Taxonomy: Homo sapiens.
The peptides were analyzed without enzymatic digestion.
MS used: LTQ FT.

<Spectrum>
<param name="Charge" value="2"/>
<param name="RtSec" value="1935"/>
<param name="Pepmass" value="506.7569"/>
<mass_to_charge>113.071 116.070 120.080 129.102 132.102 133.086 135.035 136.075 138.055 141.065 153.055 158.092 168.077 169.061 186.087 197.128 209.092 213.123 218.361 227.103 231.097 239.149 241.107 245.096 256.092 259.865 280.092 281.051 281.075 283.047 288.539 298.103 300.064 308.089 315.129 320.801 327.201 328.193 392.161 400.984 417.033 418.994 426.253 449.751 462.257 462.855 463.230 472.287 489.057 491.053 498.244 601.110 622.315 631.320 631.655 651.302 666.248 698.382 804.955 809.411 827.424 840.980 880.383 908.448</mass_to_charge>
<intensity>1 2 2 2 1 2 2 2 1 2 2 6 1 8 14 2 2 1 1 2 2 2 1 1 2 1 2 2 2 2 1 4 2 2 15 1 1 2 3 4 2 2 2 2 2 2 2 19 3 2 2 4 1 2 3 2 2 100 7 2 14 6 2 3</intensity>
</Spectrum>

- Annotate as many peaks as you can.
  132.102 [y1 +L]; 472.287 [y4 +PRS]; 698.382 [y6 +PE]; 827.424 [y7 +E]; 186.087 [b2 +NA]; 315.129 [b3 +E]; 809.411 [y7-H2O]; 168.077 [b2-H2O]; 169.061 [b2-NH3]; 298.103 [b3-NH3]; 158.092 [a2]; 498.244 [p-NH3++]; 209.092 [internal-EP-H2O]; 227.103 [internal-EP]

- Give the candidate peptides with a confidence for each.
  NAEPEPRSL
Match confidence: high